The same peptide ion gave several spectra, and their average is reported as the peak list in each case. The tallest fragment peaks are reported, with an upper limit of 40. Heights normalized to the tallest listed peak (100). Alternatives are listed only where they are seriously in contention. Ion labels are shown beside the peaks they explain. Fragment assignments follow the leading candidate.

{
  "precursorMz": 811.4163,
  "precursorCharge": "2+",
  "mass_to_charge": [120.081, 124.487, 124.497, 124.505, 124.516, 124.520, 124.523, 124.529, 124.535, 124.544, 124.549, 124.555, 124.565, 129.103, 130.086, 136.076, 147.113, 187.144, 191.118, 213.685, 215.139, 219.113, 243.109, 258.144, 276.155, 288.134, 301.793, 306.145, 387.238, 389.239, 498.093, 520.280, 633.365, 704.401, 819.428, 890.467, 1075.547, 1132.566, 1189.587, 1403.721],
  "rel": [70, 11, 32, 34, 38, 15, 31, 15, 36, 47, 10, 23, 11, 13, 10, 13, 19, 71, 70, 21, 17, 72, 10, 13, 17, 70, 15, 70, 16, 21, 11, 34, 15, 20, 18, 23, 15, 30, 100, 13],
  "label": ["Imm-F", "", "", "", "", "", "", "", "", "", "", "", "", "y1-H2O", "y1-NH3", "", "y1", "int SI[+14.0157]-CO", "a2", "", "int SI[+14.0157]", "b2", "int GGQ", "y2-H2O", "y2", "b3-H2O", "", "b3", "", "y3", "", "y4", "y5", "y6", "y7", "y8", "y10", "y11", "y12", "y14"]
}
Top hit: AFSI[+14.0157]GGGQADALMLEK
Confidence in the match: 99%
Other candidates: none
Formula: C71H116N18O23S
Theoretical neutral mass: 1620.8181 Da
Intensity explained: 68%
Cleavages seen: 13 of 15
Source protein: Antigen 43 (flu, P39180)

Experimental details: The sample was prepared from Escherichia coli. Fragmentation was done with HCD.